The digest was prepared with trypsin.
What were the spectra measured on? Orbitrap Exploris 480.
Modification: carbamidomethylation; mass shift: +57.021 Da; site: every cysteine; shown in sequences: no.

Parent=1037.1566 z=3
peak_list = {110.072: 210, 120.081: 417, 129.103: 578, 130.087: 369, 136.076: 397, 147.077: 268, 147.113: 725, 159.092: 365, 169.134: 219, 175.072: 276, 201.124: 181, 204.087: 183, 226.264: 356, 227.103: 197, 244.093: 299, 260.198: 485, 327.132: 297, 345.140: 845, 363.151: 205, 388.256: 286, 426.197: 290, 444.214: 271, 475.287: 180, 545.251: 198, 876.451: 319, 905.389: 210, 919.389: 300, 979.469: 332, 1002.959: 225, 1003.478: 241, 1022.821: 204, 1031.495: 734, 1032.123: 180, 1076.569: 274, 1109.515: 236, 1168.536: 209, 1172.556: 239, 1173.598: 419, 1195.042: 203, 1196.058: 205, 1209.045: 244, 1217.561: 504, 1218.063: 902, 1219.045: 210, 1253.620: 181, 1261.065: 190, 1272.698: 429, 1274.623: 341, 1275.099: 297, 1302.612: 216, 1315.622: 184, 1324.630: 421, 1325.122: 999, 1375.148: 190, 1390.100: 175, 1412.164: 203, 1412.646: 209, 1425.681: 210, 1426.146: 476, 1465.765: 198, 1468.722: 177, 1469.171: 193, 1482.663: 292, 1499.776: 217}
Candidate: SSSTVTLGCLVSSYMPEPVTVTWNSGALK with a calcium ion in place of two protons (+37.947 Da) (unlocalised)
Estimated confidence: 0.40
Observed mass: 3108.448 Da
Assignments:
147.11	y1
260.20	y2
388.26	y4
475.29	y5
876.45	y8
1076.57	y10
1272.70	y12
1002.96	y18++
1217.56	y22++
1324.63	y24++
175.07	b2
363.15	b4
129.10	y1-H2O
130.09	y1-NH3
1209.05	y22-NH3++
1315.62	y24-H2O++
244.09	b3-H2O
345.14	b4-H2O
444.21	b5-H2O
545.25	b6-H2O
147.08	a2
1031.50	precursor-NH3+++
201.12	internal-TV
136.08	immonium Y
159.09	immonium W
1218.06	y22++ isotope
1325.12	y24++ isotope